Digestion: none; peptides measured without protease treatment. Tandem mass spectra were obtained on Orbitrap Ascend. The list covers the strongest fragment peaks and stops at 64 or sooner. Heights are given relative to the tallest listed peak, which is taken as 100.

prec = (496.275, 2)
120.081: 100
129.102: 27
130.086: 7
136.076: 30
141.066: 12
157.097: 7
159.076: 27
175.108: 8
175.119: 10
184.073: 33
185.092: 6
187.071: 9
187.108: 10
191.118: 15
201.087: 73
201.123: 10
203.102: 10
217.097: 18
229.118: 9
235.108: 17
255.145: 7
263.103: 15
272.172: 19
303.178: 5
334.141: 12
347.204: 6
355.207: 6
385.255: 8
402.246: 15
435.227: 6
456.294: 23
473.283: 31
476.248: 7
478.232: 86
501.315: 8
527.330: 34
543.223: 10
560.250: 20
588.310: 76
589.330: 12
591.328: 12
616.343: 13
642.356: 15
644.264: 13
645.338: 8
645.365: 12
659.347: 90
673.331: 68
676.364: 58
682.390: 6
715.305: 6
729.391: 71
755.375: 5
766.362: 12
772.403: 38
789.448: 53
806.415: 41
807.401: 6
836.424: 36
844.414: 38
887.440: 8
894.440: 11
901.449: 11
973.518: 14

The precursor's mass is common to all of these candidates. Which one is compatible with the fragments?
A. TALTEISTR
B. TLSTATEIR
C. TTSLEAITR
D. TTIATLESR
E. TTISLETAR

TTISLETAR, choice E.

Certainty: 0.99
What each peak is: {"175.108": "a2", "175.119": "y1", "185.092": "b2-H2O", "203.102": "b2", "347.204": "y3", "476.248": "y4", "589.330": "y5", "676.364": "y6", "789.448": "y7"}
Likely also present: DAFADAVQR, charge 2, m/z 496.74; its peaks: b2 187.071, y2 303.178, b3 334.141, y3 402.246, y4 473.283, y5 588.310, y6 659.347, y7 806.415